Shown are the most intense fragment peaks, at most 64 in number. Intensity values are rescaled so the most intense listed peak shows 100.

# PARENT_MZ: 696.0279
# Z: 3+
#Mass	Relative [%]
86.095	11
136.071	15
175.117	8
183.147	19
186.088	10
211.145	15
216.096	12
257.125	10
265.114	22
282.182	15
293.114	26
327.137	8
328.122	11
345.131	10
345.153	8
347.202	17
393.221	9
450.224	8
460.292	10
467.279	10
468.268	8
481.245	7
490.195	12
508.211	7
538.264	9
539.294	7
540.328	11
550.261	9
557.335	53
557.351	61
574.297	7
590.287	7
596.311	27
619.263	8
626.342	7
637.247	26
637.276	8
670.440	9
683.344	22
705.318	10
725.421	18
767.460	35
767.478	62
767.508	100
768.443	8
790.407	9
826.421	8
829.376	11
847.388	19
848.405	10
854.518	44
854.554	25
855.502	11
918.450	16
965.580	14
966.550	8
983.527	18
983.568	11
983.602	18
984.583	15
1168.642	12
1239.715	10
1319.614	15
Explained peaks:
mz,ion
175.117,y1 +R
347.202,y3 +AT
460.292,y4 +L
557.335,y5 +P
670.440,y6 +L
767.478,y7 +P
854.518,y8 +S
983.568,y9 +E
1168.642,y11 +GQ
725.421,y14(2+) +PLA
293.114,b2 +YE
508.211,b4 +SQ
637.247,b5 +E
847.388,b7 +PL
540.328,y5-NH3
966.550,y9-NH3
490.195,b4-H2O
829.376,b7-H2O
265.114,a2
257.125,internal AGQ
282.182,internal PLA
596.311,internal PLAGQE
86.095,immonium L/I
Matches:
  YESQEPLAGQESPLPLATR, probability 0.99
PTMs: none
Elemental formula: C91H144N24O32
Calculated monoisotopic mass: 2085.0378 Da
Mass error: +11.5 ppm
Share of listed intensity explained: 42%
Backbone bonds with an ion: 13 of 18
Protein: 182 kDa tankyrase-1-binding protein (TNKS1BP1, Q9C0C2)
Position in protein: 590-608
Species: Homo sapiens
Stretches of unproven order: Y1-E2, S3-Q4, P6-L7, G9-Q10, A17-T18

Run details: Derived from Homo sapiens. Digestion: trypsin. Data were collected on TripleTOF 5600.